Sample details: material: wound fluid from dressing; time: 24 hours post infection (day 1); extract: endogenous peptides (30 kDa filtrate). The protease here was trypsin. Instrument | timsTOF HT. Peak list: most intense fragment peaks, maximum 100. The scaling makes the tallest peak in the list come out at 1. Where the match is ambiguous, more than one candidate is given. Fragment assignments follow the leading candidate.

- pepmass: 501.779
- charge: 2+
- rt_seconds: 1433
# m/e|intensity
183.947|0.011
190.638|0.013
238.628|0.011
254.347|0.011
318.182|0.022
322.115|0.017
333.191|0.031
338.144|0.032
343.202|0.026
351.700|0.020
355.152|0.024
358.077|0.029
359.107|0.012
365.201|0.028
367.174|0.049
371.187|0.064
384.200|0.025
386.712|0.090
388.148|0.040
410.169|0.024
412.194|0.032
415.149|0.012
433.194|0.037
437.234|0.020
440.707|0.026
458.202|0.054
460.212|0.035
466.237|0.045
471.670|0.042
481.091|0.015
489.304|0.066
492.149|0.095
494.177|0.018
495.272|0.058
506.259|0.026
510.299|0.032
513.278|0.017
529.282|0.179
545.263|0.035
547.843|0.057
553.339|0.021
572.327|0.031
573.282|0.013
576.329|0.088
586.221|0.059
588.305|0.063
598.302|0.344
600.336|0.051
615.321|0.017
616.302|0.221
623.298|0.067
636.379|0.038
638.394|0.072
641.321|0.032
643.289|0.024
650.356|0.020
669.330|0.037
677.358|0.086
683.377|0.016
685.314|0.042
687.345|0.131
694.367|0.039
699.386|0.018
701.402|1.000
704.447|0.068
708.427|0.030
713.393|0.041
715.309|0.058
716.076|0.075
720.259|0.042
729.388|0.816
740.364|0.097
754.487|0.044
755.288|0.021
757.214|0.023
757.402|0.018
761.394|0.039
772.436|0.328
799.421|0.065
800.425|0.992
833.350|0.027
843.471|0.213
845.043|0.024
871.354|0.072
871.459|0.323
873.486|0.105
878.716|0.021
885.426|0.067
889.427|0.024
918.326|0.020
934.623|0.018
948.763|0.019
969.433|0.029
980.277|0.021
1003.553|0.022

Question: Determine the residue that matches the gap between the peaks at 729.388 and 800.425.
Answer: The distance between the peaks is 71.037, which fits the residue mass of alanine (A), 71.037.

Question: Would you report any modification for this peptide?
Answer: No.

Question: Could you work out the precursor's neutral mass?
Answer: 1001.543 Da. Working: subtract the proton mass 1.00728 from the m/z, then multiply by 2.

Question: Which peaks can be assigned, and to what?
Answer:
- b7++, 365.20
- b4-H2O, 412.19
- b5, 529.28
- a6, 588.31
- b6-H2O, 598.30
- b6, 616.30
- b7, 729.39
- b8, 800.43
- a9, 843.47
- b9, 871.46

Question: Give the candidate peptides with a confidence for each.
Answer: ERSGVSLAAL, probability 90%